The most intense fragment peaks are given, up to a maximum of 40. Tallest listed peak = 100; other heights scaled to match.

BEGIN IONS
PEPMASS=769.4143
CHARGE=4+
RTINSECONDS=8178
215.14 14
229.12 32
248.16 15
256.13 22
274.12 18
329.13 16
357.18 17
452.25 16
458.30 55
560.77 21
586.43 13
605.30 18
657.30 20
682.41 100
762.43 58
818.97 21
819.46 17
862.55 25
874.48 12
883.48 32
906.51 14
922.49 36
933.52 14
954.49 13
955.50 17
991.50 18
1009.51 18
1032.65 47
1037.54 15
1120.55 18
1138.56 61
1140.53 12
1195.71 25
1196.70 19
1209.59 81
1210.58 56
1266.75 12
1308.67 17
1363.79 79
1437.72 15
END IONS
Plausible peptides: unknown
Precursor neutral mass: 3073.628 Da

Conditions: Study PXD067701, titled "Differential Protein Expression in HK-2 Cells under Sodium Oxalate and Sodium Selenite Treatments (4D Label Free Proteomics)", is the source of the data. Sample organism: Homo sapiens. The digest was prepared with trypsin. MS2 spectra: HCD, acquired on Q Exactive.